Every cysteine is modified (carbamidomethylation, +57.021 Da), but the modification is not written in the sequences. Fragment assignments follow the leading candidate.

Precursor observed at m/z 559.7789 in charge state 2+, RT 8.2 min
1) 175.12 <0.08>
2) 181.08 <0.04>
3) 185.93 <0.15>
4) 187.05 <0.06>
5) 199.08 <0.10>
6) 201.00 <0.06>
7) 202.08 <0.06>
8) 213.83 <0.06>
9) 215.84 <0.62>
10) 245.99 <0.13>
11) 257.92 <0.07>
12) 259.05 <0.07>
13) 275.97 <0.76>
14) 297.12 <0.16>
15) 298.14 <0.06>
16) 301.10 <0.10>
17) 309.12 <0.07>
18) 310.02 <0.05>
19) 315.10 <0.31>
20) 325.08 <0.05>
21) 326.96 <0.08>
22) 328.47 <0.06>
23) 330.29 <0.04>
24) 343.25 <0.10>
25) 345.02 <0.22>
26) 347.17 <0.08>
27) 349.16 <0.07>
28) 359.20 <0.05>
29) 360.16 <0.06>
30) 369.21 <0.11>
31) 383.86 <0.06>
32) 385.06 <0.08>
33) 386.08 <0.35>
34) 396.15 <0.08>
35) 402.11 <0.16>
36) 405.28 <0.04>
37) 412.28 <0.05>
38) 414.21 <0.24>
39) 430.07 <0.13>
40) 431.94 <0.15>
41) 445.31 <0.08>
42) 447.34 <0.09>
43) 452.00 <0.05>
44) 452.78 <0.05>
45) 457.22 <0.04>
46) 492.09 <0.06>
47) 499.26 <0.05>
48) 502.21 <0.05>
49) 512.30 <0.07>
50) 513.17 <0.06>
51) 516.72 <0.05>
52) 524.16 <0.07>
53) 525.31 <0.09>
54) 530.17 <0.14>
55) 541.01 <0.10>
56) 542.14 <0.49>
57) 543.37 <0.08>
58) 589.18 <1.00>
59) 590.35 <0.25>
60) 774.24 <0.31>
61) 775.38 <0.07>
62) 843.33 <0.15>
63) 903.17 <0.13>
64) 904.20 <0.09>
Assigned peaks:
y1 +R	175.12
y2 +T	275.97
y3 +E	405.28
y4 +S	492.09
y5 +P	589.18
y6 2+ +K	359.20
y7 +G	774.24
y8 +E	903.17
b2 +SQ	215.84
b3 +E	345.02
b4 +G	402.11
b5 +K	530.17
b8 +PSE	843.33
y2-NH3	259.05
b2-NH3	199.08
b3-H2O	326.96
b4-NH3	385.06
a5	502.21
y5 isotope	590.35
y7 isotope	775.38
y8 isotope	904.20
Candidates: {"SQEGKPSETR": 0.99}
Precursor error: +6.1 ppm | Explained intensity: 51% | Bonds covered: 8 of 9 | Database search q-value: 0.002 | Protein match: Ribosomal large subunit pseudouridine synthase C (rluC, Q8X8J3) | Protein positions: 210-219 | Taxon: Escherichia coli

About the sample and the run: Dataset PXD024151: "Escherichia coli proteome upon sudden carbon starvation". Taxonomy: Escherichia coli. Sample conditions: material: cells. The digestion used trypsin. MS/MS on LTQ Orbitrap Elite, fragmentation by CID. Fragment masses are of low resolution, good to about 0.5 m/z.